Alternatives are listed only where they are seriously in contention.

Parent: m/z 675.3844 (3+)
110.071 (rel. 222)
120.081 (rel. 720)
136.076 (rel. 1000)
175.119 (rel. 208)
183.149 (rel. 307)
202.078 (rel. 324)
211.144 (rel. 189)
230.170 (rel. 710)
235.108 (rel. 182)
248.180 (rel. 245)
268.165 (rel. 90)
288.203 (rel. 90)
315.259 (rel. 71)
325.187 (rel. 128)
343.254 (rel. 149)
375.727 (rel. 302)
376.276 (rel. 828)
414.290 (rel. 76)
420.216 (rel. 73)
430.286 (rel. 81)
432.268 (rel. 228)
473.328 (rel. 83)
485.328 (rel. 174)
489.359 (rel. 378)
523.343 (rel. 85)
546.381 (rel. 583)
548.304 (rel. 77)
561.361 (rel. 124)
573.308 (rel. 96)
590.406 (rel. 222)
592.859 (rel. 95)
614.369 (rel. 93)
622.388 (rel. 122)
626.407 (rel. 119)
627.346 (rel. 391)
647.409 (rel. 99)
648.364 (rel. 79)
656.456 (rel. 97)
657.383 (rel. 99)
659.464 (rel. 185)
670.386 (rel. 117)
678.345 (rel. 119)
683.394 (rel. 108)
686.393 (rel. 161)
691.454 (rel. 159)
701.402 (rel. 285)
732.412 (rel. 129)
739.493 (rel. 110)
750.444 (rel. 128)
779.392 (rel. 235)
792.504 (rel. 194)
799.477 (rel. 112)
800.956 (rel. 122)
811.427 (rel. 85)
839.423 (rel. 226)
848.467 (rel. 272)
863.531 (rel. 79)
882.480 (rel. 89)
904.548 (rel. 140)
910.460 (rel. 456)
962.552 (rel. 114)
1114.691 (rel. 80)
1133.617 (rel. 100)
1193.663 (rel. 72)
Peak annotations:
376.276,y1+ +K[TMT6plex]
489.359,y2+ +L
546.381,y3+ +G
659.464,y4+ +I
904.548,y7+ +GGM
1114.691,y9+ +PL
548.304,b3+ +[TMT6plex]-GFN
839.423,b5+ +QY
910.460,b6+ +A
811.427,a5+
268.165,int. PLG
325.187,int. PLGG
120.081,Imm-F
136.076,Imm-Y
230.170,whole tag
Peptide: [TMT6plex]-GFNQYAPLGGMIGLK[TMT6plex]
How sure: near certain
PTMs: a TMT 6/10/11-plex tag on the N-terminus and a TMT 6/10/11-plex tag on K15
Theoretical neutral mass: 2023.1330 Da
Mass error: -0.8 ppm
Explained intensity: 43%
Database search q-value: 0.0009
Measured neutral mass: 2023.131 Da
Order taken from the database: G1-N3, Q4-Y5, P7-L8, G9-M11

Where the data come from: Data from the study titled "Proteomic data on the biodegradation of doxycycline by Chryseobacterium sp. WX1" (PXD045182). Organism: Chryseobacterium sp. P567. Recorded for this sample: strain: WX1; material: cells; time: 24 h; medium: doxycycline degradation medium. The protease used was trypsin. The fragmentation method was HCD, and the measurements were made on Orbitrap Exploris 480.